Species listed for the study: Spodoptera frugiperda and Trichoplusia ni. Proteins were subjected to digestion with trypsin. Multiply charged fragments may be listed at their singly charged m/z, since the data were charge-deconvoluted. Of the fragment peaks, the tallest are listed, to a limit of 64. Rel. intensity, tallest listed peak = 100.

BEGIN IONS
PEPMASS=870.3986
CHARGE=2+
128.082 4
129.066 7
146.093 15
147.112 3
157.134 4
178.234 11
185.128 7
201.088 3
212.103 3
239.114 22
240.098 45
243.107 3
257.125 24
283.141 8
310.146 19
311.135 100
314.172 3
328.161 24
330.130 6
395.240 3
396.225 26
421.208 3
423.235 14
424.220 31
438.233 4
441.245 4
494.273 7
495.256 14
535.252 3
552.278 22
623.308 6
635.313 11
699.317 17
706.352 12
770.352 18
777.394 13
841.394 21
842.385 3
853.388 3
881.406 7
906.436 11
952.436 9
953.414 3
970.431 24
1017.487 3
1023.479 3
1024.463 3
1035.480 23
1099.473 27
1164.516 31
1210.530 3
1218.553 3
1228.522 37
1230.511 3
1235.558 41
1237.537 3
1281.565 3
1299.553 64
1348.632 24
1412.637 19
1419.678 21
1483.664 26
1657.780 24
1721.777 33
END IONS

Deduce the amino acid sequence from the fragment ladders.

The neutral mass is 1738.783 Da for the 2+ precursor at m/z 870.3986.

Reading from the C-terminal end, the y series starts at water plus a proton (19.018):
y1 147.112: +128.094 = K
y3 438.233: +291.121 = a gap that could be Q + Y
y4 552.278: +114.045 = N
y5 699.317: +147.039 = M(+15.99)
y6 770.352: +71.035 = A
y7 841.394: +71.042 = A
y9 1099.473: +258.079 = perhaps E + E
y10 1228.522: +129.049 = E
y11 1299.553: +71.031 = A
y12 1412.637: +113.084 = L/I
y13 1483.664: +71.027 = A
Taking the last y ion from MH+ leaves 256.13 = perhaps Q + Q

The b series goes from the N-terminus, and its starting value is a proton (1.007):
b2 257.125: +256.118 = perhaps Q + Q
b3 328.161: +71.036 = A
b4 441.245: +113.084 = L/I
b? 970.431: +529.186 = residues left unassigned

Reading, N- to C-terminus: [256.118]ALAE[258.079]AAM(ox)N[291.121]K (unresolved stretches are given as masses). L stands for leucine or isoleucine, which have the same mass.

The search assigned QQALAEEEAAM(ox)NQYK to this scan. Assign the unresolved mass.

256.118: QQ, 256.117 by calculation
258.079: EE, 258.085 by calculation
291.121: QY, 291.122 by calculation
Total: 1738.783 Da calculated, 1738.783 Da from the precursor.

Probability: 99%
Labelled peaks:
| m/z | ion |
|---|---|
| 311.135 | b3-NH3 |
| 1299.553 | y11 |
| 240.098 | b2-NH3 |
| 1235.558 | y11-CH4SO |
| 1228.522 | y10 |
| 424.220 | b4-NH3 |
| 1164.516 | y10-CH4SO |
| 1099.473 | y9 |
| 1483.664 | y13 |
| 328.161 | b3 |
| 1348.632 | y12-CH4SO |
| 970.431 | b9 |
| 257.125 | b2 |
| 1035.480 | y9-CH4SO |
| 239.114 | b2-H2O |
| 552.278 | y4 |
| 1419.678 | y13-CH4SO |
| 841.394 | y7 |
| 310.146 | b3-H2O |
| 1412.637 | y12 |
| 770.352 | y6 |
| 699.317 | y5 |
| 495.256 | b5-NH3 |
| 423.235 | b4-H2O |
| 777.394 | y7-CH4SO |
| 706.352 | y6-CH4SO |
| 635.313 | y5-CH4SO |
| 906.436 | y8-CH4SO |
| 952.436 | b9-H2O |
| 494.273 | b5-H2O |
| 185.128 | internal AL |
| 881.406 | b8-H2O |
| 330.130 | internal AEE |
| 623.308 | b6-H2O |
| 438.233 | y3 |
| 157.134 | internal AL-CO |
| 441.245 | b4 |
| 1281.565 | y11-H2O |
| 201.088 | internal AE |
| 147.112 | y1 |
| 1023.479 | b10-H2O |
| 243.107 | internal NQ |
| 535.252 | y4-NH3 |
| 314.172 | internal LAE |
| 421.208 | y3-NH3 |
| 1024.463 | b10-NH3 |
| 953.414 | b9-NH3 |